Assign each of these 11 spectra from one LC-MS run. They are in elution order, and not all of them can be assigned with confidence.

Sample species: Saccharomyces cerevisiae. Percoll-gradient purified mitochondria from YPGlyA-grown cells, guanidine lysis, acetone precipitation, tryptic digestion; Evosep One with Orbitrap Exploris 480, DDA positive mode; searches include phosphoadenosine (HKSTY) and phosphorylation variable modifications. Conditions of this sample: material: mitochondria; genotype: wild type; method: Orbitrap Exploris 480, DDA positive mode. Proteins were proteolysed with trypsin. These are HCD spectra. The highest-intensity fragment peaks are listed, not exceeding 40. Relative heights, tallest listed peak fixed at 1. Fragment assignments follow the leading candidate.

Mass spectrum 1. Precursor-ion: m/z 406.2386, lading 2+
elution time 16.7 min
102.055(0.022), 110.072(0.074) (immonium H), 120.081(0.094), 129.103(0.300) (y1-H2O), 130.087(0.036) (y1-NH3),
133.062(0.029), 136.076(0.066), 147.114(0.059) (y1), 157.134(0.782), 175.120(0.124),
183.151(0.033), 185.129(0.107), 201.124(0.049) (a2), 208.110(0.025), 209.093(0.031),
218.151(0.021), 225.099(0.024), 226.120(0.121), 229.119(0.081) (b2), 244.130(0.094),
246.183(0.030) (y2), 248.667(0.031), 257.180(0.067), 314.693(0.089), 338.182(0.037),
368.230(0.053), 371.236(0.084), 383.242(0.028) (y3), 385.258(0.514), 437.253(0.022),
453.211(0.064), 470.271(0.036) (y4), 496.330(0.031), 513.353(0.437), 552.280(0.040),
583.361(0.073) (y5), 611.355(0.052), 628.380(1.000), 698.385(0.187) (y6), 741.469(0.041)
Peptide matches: {"IDLSHVK": "90%"}
Modified residues: none | Error: +3.3 ppm | Bond coverage: 6 of 6 | Order not fixed by the main ion series: none

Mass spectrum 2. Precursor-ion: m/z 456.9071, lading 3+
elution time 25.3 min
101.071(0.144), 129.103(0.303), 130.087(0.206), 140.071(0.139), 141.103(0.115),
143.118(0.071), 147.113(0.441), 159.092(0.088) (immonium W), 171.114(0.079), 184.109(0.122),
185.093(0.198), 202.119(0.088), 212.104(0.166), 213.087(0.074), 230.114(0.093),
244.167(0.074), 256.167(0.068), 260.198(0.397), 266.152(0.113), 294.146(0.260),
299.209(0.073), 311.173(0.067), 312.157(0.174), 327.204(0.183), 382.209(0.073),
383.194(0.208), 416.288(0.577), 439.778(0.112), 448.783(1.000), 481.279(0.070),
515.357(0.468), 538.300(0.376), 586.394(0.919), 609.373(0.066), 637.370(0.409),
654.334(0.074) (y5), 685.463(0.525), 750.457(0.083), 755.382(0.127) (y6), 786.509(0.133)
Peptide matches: {"IWSNITHENVR": "60%"}

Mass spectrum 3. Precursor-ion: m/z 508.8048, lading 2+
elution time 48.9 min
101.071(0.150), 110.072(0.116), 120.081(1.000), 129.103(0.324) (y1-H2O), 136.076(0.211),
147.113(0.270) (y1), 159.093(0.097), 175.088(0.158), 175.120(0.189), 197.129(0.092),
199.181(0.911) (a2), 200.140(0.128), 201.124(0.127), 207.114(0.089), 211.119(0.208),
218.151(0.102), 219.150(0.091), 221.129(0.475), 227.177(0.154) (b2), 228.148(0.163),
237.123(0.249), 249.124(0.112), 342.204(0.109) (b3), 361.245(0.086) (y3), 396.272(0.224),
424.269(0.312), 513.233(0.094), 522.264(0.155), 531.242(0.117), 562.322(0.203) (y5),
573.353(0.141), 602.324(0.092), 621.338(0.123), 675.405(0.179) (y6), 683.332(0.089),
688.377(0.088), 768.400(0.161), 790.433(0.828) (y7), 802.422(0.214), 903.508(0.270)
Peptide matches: {"LLDLSNTLK": "99%"}
Modified residues: none | Error: +3.6 ppm | Bond coverage: 5 of 8 | Order not fixed by the main ion series: S5-N6, T7-L8

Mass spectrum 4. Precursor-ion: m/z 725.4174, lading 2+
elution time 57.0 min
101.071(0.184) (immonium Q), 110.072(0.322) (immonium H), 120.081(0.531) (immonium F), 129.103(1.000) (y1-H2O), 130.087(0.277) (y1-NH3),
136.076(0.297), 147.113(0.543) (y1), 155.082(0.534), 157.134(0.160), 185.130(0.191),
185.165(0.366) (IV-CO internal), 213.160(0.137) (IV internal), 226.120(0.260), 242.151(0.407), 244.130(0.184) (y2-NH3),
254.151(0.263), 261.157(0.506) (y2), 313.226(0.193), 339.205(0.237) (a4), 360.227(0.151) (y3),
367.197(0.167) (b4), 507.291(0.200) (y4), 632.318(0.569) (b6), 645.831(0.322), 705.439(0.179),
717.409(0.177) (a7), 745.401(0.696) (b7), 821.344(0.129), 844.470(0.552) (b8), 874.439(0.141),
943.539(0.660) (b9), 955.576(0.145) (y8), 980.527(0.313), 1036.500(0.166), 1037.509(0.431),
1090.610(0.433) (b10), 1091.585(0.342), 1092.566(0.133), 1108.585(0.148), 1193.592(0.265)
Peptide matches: {"(pyro)-QVGVQHIVVFVNK": "99%"}
Modified residues: cyclisation to pyroglutamate on the N-terminus | Error: +4.3 ppm | Bond coverage: 9 of 12 | Order not fixed by the main ion series: Q1-V4

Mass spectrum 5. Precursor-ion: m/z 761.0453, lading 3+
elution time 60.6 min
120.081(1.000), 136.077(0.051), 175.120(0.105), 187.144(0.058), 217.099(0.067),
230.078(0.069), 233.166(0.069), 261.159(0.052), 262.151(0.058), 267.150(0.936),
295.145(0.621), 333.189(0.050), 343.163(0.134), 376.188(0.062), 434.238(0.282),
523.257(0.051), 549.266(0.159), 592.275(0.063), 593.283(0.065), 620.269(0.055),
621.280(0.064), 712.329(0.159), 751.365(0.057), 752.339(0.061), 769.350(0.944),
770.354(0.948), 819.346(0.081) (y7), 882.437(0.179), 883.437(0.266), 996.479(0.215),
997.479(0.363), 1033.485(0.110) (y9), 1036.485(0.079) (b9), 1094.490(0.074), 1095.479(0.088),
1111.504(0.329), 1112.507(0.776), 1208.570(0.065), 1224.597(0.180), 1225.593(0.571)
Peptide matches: {"MPHTLNLDNVLTLENNEADK": "60%"}

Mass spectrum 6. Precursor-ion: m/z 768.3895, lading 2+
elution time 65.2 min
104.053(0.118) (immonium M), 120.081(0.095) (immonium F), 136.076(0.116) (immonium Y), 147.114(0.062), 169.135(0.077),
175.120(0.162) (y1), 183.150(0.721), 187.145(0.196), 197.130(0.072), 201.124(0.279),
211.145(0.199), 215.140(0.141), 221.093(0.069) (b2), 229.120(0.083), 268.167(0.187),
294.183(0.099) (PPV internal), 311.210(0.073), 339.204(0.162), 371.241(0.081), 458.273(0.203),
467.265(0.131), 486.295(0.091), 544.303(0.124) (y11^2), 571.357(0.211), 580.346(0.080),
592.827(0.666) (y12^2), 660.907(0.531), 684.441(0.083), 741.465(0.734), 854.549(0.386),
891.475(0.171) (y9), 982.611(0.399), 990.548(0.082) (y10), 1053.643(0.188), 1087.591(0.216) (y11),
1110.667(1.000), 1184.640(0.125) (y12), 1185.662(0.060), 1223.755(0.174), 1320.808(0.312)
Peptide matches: {"YGMPPVGGFGLGIDR": "90%"}
Modified residues: none | Error: +2.7 ppm | Bond coverage: 6 of 14 | Order not fixed by the main ion series: Y1-G2, G7-D14
Likely interfering peptide: LTPIGAQLGIISPVR (2+), giving 215.14 is b2; 371.24 is y3; 458.27 is y4; 571.36 is y5; 684.44 is y6; 741.47 is y7; 854.55 is y8; 982.61 is y9; 1053.64 is y10; 1110.67 is y11; 1223.76 is y12; 1320.81 is y13

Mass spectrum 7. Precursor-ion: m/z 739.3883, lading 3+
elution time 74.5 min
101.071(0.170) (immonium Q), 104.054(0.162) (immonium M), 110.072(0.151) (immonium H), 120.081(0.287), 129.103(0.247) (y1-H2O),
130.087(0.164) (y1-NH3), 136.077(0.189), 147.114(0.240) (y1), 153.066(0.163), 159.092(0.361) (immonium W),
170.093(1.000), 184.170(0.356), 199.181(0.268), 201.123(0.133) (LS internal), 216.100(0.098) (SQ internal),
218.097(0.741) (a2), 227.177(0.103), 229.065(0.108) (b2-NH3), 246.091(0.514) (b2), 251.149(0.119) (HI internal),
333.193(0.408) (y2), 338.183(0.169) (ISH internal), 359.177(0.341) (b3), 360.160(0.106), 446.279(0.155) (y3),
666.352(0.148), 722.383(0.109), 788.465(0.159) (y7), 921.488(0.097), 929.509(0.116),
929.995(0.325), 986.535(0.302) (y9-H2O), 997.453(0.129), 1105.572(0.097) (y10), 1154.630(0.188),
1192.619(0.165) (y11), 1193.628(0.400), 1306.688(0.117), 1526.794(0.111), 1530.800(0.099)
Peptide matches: {"NMLSQISHISTSEGTLALWK": "90%"}
Modified residues: none | Error: +5.6 ppm | Bond coverage: 8 of 19 | Order not fixed by the main ion series: N1-M2, S4-I9, T11-E13, G14-A17

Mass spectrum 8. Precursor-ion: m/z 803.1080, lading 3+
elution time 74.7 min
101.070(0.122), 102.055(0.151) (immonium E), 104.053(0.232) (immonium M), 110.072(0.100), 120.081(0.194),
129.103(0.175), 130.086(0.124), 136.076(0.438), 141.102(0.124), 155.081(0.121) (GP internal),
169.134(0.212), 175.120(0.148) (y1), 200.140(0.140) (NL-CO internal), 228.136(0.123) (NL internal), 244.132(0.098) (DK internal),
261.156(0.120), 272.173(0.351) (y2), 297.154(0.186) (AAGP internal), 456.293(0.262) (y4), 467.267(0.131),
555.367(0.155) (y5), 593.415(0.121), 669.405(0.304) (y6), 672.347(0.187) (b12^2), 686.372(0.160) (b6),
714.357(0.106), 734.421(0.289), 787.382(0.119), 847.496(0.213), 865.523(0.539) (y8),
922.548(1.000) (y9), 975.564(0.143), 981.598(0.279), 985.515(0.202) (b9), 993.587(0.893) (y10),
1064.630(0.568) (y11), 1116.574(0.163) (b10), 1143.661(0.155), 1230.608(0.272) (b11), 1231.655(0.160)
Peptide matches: {"LTDKDILEGMNLAAGPVNVAIPR": "99%"}
Modified residues: none | Error: +3.4 ppm | Bond coverage: 13 of 22 | Order not fixed by the main ion series: L1-I6, L7-G9, P16-V17, A20-I21

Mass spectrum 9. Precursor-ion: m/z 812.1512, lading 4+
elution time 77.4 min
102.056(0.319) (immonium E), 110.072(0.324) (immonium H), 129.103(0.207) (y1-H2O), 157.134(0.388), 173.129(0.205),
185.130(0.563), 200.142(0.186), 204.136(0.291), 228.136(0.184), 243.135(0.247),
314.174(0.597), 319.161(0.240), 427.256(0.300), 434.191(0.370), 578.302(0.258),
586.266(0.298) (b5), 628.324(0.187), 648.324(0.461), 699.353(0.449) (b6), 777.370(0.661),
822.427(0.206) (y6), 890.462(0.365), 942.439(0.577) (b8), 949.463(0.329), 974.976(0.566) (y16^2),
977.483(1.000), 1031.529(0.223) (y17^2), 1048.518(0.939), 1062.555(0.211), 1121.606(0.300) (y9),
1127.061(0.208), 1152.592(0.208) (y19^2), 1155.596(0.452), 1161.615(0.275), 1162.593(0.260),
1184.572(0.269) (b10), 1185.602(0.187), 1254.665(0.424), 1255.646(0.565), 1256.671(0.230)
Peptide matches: {"HATEFLNELEIPSDHDYISIVDFHLYK": "90%"}
Modified residues: none | Error: +1.2 ppm | Bond coverage: 7 of 26 | Order not fixed by the main ion series: H1-F5, N7-E8, L9-E10, P12-I18, S19-V21, D22-K27

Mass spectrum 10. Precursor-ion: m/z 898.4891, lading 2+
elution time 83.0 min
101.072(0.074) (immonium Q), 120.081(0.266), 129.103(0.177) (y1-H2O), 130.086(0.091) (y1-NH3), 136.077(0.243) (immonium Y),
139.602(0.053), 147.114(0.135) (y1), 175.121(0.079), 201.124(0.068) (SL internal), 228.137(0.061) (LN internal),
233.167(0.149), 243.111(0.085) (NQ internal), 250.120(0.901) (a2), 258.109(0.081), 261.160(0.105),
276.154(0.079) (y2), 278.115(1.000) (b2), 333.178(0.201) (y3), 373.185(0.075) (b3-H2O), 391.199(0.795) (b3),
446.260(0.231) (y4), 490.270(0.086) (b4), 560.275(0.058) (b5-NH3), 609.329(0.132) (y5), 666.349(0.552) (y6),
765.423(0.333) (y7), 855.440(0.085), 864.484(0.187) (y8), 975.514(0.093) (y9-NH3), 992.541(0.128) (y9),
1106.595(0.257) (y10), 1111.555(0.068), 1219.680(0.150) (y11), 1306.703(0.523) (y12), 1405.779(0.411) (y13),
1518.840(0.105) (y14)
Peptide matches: {"NYIVSLNQVVGYLGEK": "99%"}
Modified residues: none | Error: +6.7 ppm | Bond coverage: 14 of 15 | Order not fixed by the main ion series: N1-Y2

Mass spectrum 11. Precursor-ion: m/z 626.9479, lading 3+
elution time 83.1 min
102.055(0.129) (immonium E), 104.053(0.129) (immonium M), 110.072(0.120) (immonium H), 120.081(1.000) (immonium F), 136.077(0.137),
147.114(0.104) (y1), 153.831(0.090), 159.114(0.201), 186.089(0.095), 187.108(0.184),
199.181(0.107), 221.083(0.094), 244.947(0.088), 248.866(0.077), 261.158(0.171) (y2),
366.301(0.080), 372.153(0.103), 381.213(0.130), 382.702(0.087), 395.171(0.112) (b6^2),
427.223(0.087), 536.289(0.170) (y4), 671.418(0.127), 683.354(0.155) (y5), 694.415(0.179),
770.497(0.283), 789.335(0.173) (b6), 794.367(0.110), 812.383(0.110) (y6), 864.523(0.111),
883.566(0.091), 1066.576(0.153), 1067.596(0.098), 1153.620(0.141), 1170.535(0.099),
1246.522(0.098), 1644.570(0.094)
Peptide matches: {"M(ox)EFHLDMFEFFQNK": "90%"}
Modified residues: oxidation on M1 | Error: +5.4 ppm | Bond coverage: 6 of 13 | Order not fixed by the main ion series: M1-D6, M7-F8, F11-Q12